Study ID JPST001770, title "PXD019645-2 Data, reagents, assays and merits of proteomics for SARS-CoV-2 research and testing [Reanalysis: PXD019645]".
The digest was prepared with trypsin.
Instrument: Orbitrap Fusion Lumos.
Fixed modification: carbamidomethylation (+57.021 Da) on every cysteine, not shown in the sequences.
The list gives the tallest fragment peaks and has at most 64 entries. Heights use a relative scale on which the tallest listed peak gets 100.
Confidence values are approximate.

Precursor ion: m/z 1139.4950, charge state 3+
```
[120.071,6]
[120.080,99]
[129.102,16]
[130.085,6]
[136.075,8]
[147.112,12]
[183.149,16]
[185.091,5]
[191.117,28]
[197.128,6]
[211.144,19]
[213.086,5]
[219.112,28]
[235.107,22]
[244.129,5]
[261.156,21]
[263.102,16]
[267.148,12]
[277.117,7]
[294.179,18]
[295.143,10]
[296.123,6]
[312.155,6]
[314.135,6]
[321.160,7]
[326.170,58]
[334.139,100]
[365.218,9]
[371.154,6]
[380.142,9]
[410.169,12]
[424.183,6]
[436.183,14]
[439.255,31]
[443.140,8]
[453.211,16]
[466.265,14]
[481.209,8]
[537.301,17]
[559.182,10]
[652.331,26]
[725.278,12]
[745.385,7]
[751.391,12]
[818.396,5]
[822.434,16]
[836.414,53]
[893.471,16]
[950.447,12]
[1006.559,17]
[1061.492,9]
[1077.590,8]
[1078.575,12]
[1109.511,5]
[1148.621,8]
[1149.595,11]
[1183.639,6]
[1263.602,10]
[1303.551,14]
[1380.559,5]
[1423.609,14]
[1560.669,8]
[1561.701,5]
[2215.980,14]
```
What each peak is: 147.11 is y1 +K, 294.18 is y2 +F, 365.22 is y3 +A, 466.27 is y4 +T, 652.33 is y6 +GE, 836.41 is y8 +PS, 950.45 is y9 +N, 1263.60 is y12 +NAQ, 1423.61 is y13 +C, 1560.67 is y14 +H, 2215.98 is y19, 219.11 is b2 +FA, 334.14 is b3 +D, 481.21 is b4 +F, 129.10 is y1-H2O, 130.09 is y1-NH3, 818.40 is y8-H2O, 1061.49 is y10-NH3, 191.12 is a2, 453.21 is a4, 185.09 is PS internal, 235.11 is DF-CO internal, 263.10 is DF internal, 267.15 is FF-CO internal, 277.12 is FE internal, 295.14 is FF internal, 371.15 is PSGE internal, 380.14 is SEY internal, 410.17 is DFF internal, 424.18 is FFE internal, 120.08 is imm(F), 136.08 is imm(Y)
Plausible peptides:
* FADFFEDDTISEYIYHCNAQNPSGETAFK [99%]
Modifications: only the fixed ones
Formula: C153H210N36O52S
Monoisotopic mass: 3415.4616 Da
Error: +0.5 ppm
Share of listed intensity explained: 61%
Observed mass: 3415.463 Da
Residues the ladder does not order: F1-A2, F5-I10, S11-Y15, N18-Q20, P22-S23, G24-E25